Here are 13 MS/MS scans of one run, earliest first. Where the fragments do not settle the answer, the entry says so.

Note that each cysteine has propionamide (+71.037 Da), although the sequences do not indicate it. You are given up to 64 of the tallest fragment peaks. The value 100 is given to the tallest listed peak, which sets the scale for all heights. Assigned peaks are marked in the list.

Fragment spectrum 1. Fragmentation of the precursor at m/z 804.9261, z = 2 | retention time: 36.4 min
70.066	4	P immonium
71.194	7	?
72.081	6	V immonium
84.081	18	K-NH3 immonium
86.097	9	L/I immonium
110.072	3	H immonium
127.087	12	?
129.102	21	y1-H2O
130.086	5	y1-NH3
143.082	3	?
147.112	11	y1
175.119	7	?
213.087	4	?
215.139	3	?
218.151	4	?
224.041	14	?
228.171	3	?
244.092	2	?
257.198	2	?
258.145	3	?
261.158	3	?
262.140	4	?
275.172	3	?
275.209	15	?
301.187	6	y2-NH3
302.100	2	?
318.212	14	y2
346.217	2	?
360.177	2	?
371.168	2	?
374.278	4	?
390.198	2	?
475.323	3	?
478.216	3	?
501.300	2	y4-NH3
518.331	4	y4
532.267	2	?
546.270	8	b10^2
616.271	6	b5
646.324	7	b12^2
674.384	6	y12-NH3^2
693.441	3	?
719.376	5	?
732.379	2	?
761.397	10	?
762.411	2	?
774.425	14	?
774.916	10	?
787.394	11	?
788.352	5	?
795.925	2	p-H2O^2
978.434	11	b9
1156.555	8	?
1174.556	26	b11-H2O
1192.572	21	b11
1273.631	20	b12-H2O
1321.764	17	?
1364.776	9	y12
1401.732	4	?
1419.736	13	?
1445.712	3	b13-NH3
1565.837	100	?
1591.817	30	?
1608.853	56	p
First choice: EDSQRPGAHLTVK[Carbamyl]K
Confidence in the match: very likely, 90%
Runners-up: none in contention
Chemical formula: C67H113N23O23
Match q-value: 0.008
Observed mass: 1607.838 Da

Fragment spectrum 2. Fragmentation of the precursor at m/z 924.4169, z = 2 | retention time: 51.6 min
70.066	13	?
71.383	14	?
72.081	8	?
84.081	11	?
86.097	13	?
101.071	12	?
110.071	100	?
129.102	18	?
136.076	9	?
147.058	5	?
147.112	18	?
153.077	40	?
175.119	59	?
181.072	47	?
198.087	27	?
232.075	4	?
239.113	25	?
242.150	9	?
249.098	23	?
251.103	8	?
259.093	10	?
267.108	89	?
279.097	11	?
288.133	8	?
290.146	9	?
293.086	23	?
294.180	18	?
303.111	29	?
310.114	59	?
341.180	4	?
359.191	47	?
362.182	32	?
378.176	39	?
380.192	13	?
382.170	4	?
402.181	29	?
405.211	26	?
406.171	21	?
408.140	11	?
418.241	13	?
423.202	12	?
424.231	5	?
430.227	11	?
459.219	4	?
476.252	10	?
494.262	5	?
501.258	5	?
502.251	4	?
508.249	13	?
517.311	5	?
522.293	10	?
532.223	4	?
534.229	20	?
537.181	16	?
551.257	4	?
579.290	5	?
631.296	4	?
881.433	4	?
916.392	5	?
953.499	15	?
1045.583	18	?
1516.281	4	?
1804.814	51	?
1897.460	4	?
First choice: no confident match
Observed mass: 1846.819 Da

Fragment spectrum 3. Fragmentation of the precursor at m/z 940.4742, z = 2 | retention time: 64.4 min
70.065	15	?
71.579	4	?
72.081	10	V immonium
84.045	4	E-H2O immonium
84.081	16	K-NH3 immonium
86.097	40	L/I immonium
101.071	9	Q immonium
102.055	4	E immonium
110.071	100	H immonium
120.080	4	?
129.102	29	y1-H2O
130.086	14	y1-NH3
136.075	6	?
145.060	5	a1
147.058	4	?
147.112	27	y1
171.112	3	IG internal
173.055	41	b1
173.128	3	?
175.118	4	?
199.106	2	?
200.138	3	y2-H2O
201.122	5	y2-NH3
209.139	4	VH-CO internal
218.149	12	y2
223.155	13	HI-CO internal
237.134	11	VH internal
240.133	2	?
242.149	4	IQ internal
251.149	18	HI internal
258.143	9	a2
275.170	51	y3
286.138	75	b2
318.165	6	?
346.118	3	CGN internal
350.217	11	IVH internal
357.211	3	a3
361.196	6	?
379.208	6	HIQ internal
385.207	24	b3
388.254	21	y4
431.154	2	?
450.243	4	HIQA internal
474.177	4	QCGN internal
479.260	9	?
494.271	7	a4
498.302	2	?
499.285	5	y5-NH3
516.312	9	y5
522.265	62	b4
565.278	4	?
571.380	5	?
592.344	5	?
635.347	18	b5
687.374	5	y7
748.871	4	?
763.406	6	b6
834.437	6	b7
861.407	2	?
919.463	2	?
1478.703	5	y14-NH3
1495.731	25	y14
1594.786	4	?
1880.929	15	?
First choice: [Carbamyl]-EIVHIQAGQCGNQIGAK
Confidence in the match: toss-up, 45%
Runners-up: [Carbamyl]-EIVHLQAGQCGNQIGAK, toss-up, 45%
Observed mass: 1878.934 Da

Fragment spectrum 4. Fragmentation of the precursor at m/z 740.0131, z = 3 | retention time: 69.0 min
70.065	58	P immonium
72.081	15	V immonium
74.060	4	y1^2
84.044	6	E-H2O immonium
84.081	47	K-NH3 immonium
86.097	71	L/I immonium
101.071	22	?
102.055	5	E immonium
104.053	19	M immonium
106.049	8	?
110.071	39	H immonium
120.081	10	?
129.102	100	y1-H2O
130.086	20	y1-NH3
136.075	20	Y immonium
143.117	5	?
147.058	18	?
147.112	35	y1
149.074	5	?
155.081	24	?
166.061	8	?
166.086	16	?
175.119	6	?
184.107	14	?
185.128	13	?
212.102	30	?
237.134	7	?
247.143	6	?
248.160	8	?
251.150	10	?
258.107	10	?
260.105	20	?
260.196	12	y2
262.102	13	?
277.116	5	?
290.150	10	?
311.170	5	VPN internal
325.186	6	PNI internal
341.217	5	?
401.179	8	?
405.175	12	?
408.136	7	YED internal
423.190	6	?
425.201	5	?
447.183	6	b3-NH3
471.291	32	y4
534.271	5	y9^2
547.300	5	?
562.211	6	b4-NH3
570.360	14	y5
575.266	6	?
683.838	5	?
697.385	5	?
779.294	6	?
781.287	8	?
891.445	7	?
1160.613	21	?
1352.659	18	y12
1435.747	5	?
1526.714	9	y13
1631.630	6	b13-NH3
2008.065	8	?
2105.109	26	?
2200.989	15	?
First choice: [Carbamyl]-KYEDICPSTHNMDVPNIK
Confidence in the match: long shot, 25%
Runners-up: K[Carbamyl]YEDICPSTHNMDVPNIK, long shot, 10%
Observed mass: 2217.017 Da

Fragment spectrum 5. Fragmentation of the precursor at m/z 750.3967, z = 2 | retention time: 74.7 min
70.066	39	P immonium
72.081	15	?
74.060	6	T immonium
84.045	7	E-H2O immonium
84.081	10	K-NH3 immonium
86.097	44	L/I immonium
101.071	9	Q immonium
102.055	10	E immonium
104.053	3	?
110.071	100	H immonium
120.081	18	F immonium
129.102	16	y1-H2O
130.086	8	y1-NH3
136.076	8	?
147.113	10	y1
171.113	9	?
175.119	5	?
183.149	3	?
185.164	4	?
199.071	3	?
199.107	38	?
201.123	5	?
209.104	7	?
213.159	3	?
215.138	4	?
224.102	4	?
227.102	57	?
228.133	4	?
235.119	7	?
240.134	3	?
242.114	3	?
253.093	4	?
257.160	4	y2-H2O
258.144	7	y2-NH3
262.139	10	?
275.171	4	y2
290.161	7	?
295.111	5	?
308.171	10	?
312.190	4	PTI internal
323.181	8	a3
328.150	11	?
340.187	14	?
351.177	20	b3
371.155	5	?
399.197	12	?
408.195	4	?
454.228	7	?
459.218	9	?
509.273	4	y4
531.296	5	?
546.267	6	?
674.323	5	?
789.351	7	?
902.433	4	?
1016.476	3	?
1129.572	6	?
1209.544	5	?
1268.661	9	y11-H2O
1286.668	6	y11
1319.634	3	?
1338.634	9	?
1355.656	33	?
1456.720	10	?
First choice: [Carbamyl]-GIHPTIISESFQK
Confidence in the match: long shot, 25%
Runners-up: none in contention
Observed mass: 1498.779 Da

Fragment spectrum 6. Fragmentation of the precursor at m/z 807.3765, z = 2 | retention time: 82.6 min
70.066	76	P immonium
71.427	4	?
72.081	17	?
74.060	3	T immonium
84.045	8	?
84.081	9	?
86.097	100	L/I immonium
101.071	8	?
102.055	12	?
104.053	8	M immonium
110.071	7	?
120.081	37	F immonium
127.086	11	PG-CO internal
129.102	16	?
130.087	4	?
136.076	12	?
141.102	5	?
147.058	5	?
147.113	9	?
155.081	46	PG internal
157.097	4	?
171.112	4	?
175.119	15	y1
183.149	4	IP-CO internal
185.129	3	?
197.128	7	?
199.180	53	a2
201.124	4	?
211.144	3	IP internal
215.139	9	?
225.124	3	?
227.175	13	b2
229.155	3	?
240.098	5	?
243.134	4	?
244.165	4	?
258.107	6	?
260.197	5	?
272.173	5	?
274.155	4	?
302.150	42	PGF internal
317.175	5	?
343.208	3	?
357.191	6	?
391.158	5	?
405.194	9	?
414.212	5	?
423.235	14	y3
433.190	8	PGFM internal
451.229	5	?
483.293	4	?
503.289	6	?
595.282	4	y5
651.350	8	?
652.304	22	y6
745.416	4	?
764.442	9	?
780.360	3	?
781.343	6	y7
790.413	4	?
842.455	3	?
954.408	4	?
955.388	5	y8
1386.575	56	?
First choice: IIPGFMCQ[Deamidated]GGDFTR
Confidence in the match: toss-up, 60%
Runners-up: IIPGFMCQGGDFTR as its M+1 isotope, long shot, 15%
Observed mass: 1612.738 Da

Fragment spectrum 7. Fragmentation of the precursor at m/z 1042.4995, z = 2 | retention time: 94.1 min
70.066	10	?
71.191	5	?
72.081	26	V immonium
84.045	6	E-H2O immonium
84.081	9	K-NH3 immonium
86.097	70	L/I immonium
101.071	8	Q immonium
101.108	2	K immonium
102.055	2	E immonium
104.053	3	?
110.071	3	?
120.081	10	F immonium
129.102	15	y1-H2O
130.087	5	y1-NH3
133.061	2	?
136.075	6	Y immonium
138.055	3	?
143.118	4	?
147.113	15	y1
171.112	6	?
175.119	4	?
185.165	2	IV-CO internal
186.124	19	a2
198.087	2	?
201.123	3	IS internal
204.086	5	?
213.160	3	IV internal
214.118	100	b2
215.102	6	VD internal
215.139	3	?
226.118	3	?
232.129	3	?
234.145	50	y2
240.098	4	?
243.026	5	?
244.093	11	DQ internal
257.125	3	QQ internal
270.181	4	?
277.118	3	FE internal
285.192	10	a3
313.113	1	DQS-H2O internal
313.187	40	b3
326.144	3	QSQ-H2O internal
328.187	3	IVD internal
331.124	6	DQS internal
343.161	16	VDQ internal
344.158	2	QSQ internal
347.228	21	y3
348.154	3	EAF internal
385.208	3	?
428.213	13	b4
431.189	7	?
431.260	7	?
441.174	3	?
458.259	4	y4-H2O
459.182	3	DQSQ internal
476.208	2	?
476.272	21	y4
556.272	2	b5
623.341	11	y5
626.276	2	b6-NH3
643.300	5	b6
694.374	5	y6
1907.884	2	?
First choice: [Carbamyl]-GIVDQSQQAYQEAFEISK
Confidence in the match: very likely, 90%
Runners-up: none in contention
Chemical formula: C90H138N24O33
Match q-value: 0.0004
From protein: 14-3-3 protein zeta/delta (YWHAZ, P63104)
Observed mass: 2082.984 Da

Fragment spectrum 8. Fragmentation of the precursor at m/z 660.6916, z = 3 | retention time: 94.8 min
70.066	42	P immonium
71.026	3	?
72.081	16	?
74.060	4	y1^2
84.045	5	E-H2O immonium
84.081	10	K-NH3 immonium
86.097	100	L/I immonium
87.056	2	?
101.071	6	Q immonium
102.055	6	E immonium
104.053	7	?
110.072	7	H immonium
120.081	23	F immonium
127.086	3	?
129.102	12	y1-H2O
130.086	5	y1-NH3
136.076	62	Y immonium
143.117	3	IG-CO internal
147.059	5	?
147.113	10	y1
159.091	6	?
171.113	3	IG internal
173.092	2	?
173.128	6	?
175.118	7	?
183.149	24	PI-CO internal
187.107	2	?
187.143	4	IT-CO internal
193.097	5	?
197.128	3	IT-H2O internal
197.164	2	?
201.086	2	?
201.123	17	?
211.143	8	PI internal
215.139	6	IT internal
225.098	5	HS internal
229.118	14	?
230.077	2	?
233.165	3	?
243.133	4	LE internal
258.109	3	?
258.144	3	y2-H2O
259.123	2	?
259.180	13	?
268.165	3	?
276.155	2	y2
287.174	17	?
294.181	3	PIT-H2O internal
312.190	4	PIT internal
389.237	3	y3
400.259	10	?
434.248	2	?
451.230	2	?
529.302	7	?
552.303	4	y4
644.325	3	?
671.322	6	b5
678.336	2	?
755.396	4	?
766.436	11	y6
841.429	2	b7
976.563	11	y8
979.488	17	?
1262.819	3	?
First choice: K[Carbamyl]HSQFIGYPITLYLEK
Confidence in the match: toss-up, 50%
Runners-up: [Carbamyl]-KHSQFIGYPITLYLEK, long shot, 5%; [Carbamyl]-KHSQFLGYPITLYLEK, long shot, 5%
Observed mass: 1979.053 Da

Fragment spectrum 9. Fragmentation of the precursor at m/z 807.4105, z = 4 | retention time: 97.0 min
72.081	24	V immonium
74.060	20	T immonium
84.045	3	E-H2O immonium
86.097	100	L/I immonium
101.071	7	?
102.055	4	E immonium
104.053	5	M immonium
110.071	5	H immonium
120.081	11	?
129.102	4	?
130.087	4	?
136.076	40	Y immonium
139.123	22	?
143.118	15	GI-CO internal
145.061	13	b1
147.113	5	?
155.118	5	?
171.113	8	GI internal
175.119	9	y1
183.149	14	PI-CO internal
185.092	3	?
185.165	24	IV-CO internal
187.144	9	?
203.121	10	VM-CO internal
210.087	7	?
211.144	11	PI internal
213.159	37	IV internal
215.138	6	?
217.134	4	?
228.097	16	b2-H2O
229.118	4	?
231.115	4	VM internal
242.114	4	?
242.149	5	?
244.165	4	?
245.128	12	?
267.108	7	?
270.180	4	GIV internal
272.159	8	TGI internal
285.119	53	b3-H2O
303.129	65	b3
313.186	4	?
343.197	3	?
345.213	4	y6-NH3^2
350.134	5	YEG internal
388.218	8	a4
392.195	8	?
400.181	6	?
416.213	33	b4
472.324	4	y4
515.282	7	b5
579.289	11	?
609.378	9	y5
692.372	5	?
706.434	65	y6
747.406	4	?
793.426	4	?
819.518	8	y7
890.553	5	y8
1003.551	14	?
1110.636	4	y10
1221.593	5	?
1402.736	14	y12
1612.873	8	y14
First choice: [Carbamyl]-TTGIVMDSGDGVTHTVPIYEGYALPHAILR
Confidence in the match: toss-up, 40%
Runners-up: none in contention
Observed mass: 3225.613 Da

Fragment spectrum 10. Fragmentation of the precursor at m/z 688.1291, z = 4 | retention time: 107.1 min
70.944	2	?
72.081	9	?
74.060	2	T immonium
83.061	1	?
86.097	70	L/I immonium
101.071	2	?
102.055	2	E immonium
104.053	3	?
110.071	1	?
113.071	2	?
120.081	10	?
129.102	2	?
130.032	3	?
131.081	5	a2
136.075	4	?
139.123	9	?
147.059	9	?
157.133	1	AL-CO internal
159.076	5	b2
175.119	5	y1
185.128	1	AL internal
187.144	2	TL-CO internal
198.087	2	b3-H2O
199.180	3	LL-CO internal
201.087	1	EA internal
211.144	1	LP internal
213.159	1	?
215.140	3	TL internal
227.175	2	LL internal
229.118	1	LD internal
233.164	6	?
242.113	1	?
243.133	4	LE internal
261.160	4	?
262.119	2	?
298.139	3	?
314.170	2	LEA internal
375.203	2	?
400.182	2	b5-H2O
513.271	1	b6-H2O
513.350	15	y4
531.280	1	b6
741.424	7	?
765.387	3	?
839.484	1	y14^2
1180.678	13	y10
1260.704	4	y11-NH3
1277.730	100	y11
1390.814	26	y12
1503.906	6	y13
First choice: ASGTTLLEALDCILPPTRPTDKPLR
Confidence in the match: very likely, 90%
Runners-up: none in contention
Chemical formula: C120H205N33O38S
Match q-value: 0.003
Observed mass: 2748.487 Da

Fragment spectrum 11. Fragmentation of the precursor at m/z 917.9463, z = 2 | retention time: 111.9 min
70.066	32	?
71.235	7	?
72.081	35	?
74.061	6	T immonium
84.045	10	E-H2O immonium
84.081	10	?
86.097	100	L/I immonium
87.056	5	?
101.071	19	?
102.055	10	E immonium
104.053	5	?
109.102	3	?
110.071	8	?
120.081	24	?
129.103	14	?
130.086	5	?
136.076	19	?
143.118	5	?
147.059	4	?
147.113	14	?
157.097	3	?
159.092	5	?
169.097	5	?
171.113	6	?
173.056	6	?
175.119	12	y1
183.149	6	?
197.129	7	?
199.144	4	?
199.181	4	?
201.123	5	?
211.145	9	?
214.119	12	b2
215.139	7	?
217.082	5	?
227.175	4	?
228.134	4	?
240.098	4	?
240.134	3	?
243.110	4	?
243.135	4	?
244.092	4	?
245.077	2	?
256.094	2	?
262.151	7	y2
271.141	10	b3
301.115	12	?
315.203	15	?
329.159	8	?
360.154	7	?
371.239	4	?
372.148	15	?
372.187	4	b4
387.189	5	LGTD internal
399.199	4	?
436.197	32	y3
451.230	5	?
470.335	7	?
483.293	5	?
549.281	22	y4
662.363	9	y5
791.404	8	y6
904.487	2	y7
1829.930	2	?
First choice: [Carbamyl]-GLGTDEDSLIEIICSR
Confidence in the match: very likely, 85%
Runners-up: none in contention
Chemical formula: C75H127N21O30S
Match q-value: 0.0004
Observed mass: 1833.878 Da

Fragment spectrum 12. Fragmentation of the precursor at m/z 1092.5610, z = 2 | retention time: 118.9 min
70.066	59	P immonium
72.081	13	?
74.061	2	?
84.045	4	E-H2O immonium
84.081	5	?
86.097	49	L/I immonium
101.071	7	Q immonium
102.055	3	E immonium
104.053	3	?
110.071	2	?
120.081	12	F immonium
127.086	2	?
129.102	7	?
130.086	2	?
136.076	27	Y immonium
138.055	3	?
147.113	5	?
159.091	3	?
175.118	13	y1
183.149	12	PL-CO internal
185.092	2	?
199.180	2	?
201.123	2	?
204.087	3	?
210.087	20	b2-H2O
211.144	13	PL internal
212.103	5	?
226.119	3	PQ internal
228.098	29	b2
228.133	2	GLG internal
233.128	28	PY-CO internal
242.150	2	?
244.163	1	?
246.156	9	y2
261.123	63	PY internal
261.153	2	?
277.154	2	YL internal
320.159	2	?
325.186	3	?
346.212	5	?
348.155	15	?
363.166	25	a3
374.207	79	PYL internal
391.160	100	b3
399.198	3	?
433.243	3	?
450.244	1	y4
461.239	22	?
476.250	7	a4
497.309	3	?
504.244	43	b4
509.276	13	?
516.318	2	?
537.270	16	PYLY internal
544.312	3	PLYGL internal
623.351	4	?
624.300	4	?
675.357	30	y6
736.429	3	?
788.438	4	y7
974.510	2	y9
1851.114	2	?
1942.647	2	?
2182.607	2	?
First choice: [Carbamyl]-SPYLYPLYGLGELPQGFAR
Confidence in the match: very likely, 90%
Runners-up: none in contention
Chemical formula: C104H150N24O28
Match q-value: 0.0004
Observed mass: 2183.107 Da

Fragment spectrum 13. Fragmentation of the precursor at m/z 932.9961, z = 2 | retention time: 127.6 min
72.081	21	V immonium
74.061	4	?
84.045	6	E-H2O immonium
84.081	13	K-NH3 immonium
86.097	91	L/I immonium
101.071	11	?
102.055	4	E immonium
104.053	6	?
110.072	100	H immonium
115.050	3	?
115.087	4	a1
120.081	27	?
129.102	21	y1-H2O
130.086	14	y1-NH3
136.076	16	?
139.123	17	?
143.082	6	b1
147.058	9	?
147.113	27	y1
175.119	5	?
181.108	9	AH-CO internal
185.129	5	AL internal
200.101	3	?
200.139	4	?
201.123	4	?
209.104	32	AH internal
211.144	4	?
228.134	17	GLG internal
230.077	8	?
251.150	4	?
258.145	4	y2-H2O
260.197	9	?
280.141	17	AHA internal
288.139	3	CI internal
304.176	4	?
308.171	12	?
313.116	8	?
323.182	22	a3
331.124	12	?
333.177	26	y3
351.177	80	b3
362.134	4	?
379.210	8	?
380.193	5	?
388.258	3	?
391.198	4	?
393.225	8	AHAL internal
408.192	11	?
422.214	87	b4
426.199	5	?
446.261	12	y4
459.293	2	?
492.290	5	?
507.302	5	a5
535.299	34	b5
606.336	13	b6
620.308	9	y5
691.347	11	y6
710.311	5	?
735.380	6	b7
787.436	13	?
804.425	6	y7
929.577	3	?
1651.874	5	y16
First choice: [Carbamyl]-VAHALAEGLGVIACIGEK
Confidence in the match: very likely, 90%
Runners-up: none in contention
Chemical formula: C81H137N23O25S
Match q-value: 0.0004
From protein: Triosephosphate isomerase (TPI1, P60174)
Observed mass: 1863.978 Da

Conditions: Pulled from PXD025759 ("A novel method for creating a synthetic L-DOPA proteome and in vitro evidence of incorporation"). Organism of origin: Homo sapiens. Experimental condition: strain: SH-SY5Y; material: cell lysate tryptic digest (pooled, untreated cells); treatment: none (unconverted control digest); dose: none. The peptides come from proteins digested with trypsin. The instrument in this experiment was Q Exactive.